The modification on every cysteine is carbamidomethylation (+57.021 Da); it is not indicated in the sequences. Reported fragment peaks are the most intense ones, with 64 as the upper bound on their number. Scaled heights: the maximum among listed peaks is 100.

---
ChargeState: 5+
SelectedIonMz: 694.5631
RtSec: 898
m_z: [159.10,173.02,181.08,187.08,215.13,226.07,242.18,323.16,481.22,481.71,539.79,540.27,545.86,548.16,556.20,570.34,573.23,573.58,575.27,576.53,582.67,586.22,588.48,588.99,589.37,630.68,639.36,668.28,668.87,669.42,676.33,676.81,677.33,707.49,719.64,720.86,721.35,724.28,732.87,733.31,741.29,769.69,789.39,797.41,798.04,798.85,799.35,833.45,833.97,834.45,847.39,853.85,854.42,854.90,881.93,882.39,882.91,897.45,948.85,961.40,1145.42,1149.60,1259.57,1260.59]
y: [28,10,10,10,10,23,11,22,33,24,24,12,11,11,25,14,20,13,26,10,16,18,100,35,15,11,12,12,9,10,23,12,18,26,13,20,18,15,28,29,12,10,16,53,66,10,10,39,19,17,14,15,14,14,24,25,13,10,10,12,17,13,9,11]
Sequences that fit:
- LKHQKEAEEEELEIPPQYQAGGSGIHRPVAK [90%]
Chemical formula: C152H242N44O49 | Precursor mass error: -0.2 ppm | Share of listed intensity explained: 38% | Cleavages seen: 13 of 30 | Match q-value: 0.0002 | Protein: RRP12-like protein (RRP12, Q5JTH9) | Position in protein: 1195-1225 | Protein's organism: Homo sapiens | Observed mass: 3467.779 Da
Fragment ions: y3++ = 159.10, b2 = 242.18, y11++ = 539.79, y16+++ = 556.20, y5 = 570.34, y17+++ = 588.48, y13++ = 639.36, b11++ = 676.33, y6 = 707.49, y14++ = 720.86, b12++ = 732.87, b13++ = 797.41, y16++ = 833.45, b14++ = 853.85, y17++ = 882.39, y12 = 1149.60, y13-NH3 = 1260.59

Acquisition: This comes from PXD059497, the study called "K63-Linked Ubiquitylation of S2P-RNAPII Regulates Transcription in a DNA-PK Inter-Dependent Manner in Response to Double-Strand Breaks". This one is from Homo sapiens. Sample details: strain: U2OS; material: cell lysate immunoprecipitate; treatment: neocarzinostatin; time: 2 h; antibody: S2P-RNAPII; extract: immunoprecipitation, on-bead digestion. The peptides come from proteins digested with trypsin. Measured on Orbitrap Fusion Lumos (HCD). Fragment m/z values are accurate only to about 0.5.